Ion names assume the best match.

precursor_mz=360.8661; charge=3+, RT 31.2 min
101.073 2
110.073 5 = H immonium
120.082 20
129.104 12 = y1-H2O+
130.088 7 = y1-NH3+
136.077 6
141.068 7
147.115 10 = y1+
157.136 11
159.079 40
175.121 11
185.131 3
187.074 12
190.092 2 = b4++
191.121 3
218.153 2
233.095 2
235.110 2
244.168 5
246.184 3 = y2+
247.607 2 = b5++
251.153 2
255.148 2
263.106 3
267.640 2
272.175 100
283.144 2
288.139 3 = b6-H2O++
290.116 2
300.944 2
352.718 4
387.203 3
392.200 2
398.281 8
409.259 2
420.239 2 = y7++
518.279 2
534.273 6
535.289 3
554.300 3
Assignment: PSGHDVELVK
Certainty: favoured
Observed mass: 1079.576 Da

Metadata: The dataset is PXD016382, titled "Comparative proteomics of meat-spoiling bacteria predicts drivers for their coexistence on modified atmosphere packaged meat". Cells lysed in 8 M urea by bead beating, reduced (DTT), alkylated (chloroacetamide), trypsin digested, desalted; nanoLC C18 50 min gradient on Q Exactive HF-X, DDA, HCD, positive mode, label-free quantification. Sample conditions: material: bacterial cells; medium: meat simulation medium; time: exponential growth phase. Protein digestion was performed with trypsin. Instrument used: Q Exactive HF-X. Fragmentation used: HCD.